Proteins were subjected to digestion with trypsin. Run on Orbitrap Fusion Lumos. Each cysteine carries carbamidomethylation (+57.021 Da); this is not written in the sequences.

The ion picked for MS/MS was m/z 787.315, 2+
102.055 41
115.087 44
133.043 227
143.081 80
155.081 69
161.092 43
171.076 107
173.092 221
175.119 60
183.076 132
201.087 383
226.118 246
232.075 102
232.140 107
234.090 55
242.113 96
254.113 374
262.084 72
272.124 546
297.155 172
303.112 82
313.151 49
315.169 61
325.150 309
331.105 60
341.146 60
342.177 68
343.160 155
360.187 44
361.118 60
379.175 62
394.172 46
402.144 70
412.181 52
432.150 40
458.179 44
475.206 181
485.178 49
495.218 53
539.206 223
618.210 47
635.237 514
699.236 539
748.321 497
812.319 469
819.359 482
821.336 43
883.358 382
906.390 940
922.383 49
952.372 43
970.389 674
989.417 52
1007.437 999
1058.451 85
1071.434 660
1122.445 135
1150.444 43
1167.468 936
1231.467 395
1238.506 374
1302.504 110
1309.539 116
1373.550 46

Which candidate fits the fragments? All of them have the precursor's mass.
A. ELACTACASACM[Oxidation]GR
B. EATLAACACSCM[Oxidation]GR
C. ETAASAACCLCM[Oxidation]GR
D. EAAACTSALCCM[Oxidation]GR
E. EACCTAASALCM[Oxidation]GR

D fits best.

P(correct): 0.99
Annotation: 1007.44 y9-CH4SO, 906.39 y8-CH4SO, 1167.47 y10-CH4SO, 970.39 y8, 1071.43 y9, 272.12 b3, 699.24 y5, 635.24 y5-CH4SO, 748.32 y6-CH4SO, 819.36 y7-CH4SO, 812.32 y6, 1231.47 y10, 201.09 b2, 883.36 y7, 254.11 b3-H2O, 1238.51 y11-CH4SO, 325.15 b4-H2O, 133.04 imm(C(cam)), 539.21 y4, 173.09 a2, 475.21 y4-CH4SO, 343.16 b4, 183.08 b2-H2O, 1309.54 y12-CH4SO, 1302.50 y11, 232.14 y2, 232.08 int. AC, 303.11 int. AAC, 143.08 int. AA, 262.08 int. CT, 379.18 y3, 175.12 y1, 234.09 int. CT-CO, 485.18 b5-H2O, 1373.55 y12, 115.09 int. AA-CO, 952.37 y8-H2O, 102.06 a1